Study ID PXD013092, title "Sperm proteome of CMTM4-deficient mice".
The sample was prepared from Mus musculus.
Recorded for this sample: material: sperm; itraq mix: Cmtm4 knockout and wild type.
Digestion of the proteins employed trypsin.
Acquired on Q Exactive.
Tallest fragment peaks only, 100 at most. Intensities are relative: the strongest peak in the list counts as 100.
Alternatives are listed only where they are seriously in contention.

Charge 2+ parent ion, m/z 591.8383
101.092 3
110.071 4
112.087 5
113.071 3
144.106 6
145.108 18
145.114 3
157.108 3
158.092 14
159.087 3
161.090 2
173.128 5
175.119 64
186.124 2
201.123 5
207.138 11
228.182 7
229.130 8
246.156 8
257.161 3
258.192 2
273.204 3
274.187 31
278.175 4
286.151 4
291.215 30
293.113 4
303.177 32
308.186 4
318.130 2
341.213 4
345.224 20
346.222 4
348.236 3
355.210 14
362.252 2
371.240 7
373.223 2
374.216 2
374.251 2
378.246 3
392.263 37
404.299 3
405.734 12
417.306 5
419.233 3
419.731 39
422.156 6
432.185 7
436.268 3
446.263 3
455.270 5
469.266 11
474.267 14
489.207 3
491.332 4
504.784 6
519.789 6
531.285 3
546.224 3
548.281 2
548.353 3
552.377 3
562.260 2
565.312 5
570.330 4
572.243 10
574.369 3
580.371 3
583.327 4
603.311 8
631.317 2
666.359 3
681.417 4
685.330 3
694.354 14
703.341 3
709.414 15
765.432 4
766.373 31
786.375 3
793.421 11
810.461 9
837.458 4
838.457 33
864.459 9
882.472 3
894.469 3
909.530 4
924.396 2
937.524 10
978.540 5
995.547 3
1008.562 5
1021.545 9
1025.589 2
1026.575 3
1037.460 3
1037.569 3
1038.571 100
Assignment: (+144.10)-K(+144.10)YEEVAR (almost certain)
PTMs: an iTRAQ 4-plex tag on the N-terminus and an iTRAQ 4-plex tag on K1 | Theoretical neutral mass: 1181.6648 Da | Mass error: -2.3 ppm | Matched intensity: 40% | Bonds covered: 6 of 6 | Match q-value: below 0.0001 | Neutral mass: 1181.662 Da
Matched peaks: 112.087 (Imm-R-NH3); 145.108 (cleaved tag); 157.108 (y1-H2O); 158.092 (y1-NH3); 175.119 (y1); 229.130 (y2-NH3); 246.156 (y2); 345.224 (y3); 417.306 (b1); 419.731 (b4(2+)); 422.156 (int YEE); 469.266 (b5(2+)); 474.267 (y4); 504.784 (b6(2+)); 552.377 (a2); 580.371 (b2); 583.327 (parent-NH3(2+)); 603.311 (y5); 681.417 (a3); 709.414 (b3); 766.373 (y6); 810.461 (a4); 838.457 (b4); 909.530 (a5); 937.524 (b5); 1008.562 (b6)